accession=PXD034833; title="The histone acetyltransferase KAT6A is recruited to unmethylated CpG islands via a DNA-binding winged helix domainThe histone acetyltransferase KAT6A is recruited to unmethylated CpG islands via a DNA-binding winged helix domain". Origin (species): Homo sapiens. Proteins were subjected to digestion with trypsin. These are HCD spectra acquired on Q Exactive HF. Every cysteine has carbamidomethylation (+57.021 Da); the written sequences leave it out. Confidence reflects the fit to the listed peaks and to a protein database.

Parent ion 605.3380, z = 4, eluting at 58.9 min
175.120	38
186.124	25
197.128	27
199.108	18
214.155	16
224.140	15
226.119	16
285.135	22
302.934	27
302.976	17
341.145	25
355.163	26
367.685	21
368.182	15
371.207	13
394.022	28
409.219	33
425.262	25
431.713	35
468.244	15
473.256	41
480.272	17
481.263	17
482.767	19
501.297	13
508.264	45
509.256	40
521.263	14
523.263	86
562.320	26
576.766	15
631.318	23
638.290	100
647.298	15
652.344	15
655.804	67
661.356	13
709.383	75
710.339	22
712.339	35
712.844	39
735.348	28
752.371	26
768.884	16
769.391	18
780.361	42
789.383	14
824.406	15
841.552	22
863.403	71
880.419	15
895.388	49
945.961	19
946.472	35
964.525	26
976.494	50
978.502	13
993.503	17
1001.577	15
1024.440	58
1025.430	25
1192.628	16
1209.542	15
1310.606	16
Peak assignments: y1 (175.120), y3 (425.262), y12³⁺ (473.256), y8²⁺ (482.767), b9²⁺ (501.297), y4 (562.320), y11-NH3²⁺ (652.344), y12²⁺ (709.383), y13²⁺ (789.383), b8 (841.552), y8 (964.525), b9 (1001.577), y10 (1192.628)
Proposed peptide: KLSKLTGICPQDITSTLHHLR (confidence 0.90)
Chemical formula: C105H180N32O31S; Monoisotopic mass: 2417.3213 Da; Precursor mass error: +0.7 ppm; Share of listed intensity explained: 19%; Bonds covered: 7 of 20; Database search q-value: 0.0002; Protein match: Histone acetyltransferase KAT6A (KAT6A, Q92794); Protein positions: 715-735; Protein's organism: Homo sapiens; Measured neutral mass: 2417.323 Da; Order not shown by the fragments: K1-I8, P10-Q11, D12-I13, T14-L17, H19-L20